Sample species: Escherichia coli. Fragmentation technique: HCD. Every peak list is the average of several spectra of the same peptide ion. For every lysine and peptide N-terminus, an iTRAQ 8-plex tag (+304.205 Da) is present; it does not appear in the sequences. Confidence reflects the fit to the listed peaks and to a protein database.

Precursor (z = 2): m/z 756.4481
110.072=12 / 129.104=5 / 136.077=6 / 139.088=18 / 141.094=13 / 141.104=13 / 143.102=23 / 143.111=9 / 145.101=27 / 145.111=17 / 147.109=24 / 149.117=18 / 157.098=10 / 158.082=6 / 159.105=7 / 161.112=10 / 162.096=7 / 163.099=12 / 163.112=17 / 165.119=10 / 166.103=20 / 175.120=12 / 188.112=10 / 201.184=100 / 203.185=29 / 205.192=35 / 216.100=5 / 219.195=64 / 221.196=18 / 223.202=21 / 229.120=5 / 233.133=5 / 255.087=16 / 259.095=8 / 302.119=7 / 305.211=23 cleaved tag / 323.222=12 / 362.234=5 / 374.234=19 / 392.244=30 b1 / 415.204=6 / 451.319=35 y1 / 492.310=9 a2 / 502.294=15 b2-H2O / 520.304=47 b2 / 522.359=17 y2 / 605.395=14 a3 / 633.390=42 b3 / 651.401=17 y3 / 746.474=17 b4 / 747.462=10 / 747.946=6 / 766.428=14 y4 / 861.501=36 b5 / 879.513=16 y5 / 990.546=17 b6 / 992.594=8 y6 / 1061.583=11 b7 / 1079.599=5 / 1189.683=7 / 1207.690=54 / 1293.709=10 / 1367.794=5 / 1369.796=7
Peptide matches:
1) SQILDEAK: 0.99
Mods: only the fixed ones | Molecular formula: C52[13C]14H114N16[15N]2O21 | Intensity explained: 32% | Bond coverage: 7 of 7 | Taxon: Escherichia coli | Residues whose order the peaks leave open: none